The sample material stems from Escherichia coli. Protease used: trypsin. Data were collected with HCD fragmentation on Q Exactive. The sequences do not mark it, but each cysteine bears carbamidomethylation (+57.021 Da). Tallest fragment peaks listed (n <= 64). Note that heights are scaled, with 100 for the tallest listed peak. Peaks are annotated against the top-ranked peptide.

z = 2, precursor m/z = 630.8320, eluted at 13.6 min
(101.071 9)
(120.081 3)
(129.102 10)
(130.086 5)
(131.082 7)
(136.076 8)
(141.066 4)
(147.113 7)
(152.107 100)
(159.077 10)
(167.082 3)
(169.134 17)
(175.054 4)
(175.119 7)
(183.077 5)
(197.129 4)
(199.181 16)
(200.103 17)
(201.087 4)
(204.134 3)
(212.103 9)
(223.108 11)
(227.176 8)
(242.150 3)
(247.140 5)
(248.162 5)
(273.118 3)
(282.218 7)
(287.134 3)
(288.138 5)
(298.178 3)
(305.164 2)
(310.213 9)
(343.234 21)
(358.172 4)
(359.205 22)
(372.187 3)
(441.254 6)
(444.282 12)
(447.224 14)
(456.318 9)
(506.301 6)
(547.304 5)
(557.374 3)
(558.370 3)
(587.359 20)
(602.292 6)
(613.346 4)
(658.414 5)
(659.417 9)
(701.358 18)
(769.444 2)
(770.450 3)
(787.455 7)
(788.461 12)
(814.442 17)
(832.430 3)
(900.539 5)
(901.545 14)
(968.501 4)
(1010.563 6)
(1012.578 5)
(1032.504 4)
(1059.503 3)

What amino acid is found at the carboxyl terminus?
The residue is arginine (R).

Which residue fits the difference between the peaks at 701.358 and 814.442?
The residue mass of leucine or isoleucine (L/I) is 113.084, which matches the gap of 113.084.

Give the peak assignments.
* 359.205 = y3
* 701.358 = y6
* 814.442 = y7
* 447.224 = b3
* 223.108 = a2
* 101.071 = immonium Q
* 136.076 = immonium Y
* 175.119 = y1
* 1010.563 = y8
* 602.292 = y5

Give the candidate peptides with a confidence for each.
{"SYK[Crotonyl]IVQDPSR": "99%"}

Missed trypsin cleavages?
There are none.

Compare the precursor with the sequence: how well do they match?
Theoretical m/z = 630.8328, thus error = -1.2 ppm.

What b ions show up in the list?
b3.